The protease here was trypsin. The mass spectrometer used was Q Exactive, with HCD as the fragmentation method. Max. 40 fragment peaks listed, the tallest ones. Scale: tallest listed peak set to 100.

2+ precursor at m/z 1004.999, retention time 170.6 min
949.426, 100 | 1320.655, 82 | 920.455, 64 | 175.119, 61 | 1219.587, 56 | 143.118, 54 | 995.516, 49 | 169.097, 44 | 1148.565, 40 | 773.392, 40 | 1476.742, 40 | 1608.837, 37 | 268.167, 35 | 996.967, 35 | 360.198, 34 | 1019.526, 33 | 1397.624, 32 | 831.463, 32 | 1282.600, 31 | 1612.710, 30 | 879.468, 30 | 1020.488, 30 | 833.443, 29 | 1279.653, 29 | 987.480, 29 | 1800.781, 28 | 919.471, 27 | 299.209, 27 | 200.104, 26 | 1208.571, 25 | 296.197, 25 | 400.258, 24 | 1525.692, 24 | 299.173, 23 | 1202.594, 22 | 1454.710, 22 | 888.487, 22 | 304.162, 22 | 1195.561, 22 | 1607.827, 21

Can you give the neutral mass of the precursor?
Subtract 1.00728 from the m/z and multiply the result by 2: 2007.983 Da.

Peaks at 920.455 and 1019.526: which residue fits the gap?
Here the gap is 99.071, a match for valine (V) with its residue mass of 99.068.

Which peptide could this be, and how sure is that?
FEQQGVTAEVFGGALDGQR
Chance of being right: 90%

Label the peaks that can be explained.
175.12 y1 | 360.20 y3 | 773.39 y8 | 920.46 y9 | 1019.53 y10 | 1148.57 y11 | 1320.66 y13 | 1476.74 y15 | 299.17 int(GGAL)

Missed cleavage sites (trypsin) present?
There are none.